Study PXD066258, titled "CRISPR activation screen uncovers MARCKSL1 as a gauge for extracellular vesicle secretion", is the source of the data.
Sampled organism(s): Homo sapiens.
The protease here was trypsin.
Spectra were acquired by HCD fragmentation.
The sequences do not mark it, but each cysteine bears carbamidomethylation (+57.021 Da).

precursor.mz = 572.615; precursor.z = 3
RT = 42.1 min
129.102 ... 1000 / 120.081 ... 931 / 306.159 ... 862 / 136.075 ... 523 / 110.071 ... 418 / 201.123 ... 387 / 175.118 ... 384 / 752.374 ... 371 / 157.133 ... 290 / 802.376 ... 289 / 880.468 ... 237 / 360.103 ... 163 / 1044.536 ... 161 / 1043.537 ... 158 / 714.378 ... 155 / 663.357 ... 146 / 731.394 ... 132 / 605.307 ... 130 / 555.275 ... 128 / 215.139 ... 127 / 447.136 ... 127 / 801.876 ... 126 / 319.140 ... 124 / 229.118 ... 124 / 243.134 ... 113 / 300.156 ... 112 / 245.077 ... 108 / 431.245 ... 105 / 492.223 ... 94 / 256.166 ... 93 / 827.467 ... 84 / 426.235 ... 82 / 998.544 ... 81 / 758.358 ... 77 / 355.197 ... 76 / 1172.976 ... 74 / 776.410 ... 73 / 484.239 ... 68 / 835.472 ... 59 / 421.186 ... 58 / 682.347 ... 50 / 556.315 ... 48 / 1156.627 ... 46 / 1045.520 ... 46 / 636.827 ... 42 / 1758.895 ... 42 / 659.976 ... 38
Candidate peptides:
* LSDEDLYKFLADMR | confident, 99%
Molecular formula: C76H118N18O25S | Calculated monoisotopic mass: 1714.8236 Da | Intensity explained: 56% | Bond coverage: 10 of 13 | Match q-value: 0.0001 | From protein: Dedicator of cytokinesis protein 7 (DOCK7, Q96N67) | Residues: 480-493 | Taxon: Homo sapiens | Precursor neutral mass: 1714.823 Da
Labelled peaks: 120.081 [imm F], 136.075 [imm Y], 175.118 [y1], 201.123 [b2], 229.118 [int. DL], 245.077 [int. DE], 300.156 [int. LAD], 306.159 [y2], 360.103 [int. DED], 421.186 [y3], 447.136 [int. SDED], 492.223 [y4], 605.307 [y5], 752.374 [y6], 758.358 [y12^2], 801.876 [y13^2], 880.468 [y7], 1043.537 [y8], 1044.536 [y8+i]